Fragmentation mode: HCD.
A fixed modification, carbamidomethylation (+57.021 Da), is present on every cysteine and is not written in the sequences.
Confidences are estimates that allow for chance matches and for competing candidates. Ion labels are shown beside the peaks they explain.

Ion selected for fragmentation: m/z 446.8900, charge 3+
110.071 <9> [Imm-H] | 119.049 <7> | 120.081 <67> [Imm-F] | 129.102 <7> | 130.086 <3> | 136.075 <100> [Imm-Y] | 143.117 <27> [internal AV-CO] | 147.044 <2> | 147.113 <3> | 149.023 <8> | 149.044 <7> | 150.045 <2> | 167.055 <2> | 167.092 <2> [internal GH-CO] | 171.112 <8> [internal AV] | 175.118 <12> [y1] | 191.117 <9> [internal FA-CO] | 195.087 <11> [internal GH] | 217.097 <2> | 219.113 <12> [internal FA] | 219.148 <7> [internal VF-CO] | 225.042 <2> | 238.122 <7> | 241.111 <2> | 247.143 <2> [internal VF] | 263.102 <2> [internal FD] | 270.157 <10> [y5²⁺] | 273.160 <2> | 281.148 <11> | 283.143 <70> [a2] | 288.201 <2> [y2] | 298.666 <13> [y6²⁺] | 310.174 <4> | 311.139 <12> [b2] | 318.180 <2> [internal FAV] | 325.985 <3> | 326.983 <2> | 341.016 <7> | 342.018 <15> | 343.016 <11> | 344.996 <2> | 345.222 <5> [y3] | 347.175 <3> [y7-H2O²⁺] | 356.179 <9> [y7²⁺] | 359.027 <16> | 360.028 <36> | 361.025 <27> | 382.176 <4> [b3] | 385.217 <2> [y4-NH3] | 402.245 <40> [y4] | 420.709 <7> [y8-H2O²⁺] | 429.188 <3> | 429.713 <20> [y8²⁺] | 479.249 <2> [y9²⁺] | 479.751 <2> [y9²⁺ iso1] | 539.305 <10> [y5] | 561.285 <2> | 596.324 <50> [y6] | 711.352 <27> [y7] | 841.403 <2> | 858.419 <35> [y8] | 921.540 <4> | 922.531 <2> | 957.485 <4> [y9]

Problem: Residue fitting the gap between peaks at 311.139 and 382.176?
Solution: A gap of 71.037 fits alanine (A), residue mass 71.037.

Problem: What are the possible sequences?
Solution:
* YFAVFDGHGGIR (prob. 99%)

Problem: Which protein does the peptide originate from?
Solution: Integrin-linked kinase-associated serine/threonine phosphatase 2C (ILKAP, Q9H0C8), residues 147 to 158.

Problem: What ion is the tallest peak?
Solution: The signal at m/z 136.075 corresponds to Imm-Y, namely the immonium ion of tyrosine.

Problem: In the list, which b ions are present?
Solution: b2 and b3.

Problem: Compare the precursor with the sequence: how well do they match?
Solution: Referenced to the computed m/z of 446.8912, the error is -2.6 ppm.